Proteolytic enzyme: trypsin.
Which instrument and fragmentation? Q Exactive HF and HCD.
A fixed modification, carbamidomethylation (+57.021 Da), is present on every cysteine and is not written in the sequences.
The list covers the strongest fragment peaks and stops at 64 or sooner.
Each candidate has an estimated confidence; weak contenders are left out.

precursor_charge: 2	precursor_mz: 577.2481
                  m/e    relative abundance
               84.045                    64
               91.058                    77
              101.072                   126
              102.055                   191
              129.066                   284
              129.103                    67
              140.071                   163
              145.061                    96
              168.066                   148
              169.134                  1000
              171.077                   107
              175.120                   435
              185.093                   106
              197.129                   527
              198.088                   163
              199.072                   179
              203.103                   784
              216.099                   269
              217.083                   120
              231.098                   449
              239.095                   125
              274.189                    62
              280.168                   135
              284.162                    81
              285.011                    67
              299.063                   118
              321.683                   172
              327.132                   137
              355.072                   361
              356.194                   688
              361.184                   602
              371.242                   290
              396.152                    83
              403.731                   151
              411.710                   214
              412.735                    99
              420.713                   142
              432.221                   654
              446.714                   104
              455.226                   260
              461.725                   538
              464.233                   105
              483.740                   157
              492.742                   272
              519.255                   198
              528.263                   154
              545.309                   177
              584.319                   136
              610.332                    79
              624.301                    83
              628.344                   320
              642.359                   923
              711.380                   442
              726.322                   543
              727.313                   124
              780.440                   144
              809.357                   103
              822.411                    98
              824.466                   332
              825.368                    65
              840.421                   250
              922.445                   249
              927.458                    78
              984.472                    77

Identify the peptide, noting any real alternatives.
AGSES(ph)PLAGER
P(correct): 99%

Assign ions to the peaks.
642.359 is y6, 356.194 is y7-H3PO4++, 432.221 is y4, 361.184 is y3, 711.380 is y7-H3PO4, 175.120 is y1, 129.066 is b2, 492.742 is y10-H3PO4++, 216.099 is b3, 840.421 is y8-H3PO4, 102.055 is immonium E, 199.072 is internal SE-H2O, 545.309 is y5, 321.683 is y6++, 198.088 is b3-H2O, 528.263 is precursor-H3PO4++, 420.713 is y8-H3PO4++, 327.132 is b4-H2O, 101.072 is a2, 217.083 is internal SE, 464.233 is y9-H3PO4++, 809.357 is y7, 145.061 is internal GS, 624.301 is b7-H3PO4, 927.458 is y9-H3PO4, 984.472 is y10-H3PO4, 84.045 is immonium E-H2O

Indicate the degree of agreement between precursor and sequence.
The mass error is +0.4 ppm, as the calculated m/z is 577.2479.

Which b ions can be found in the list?
b2 and b3.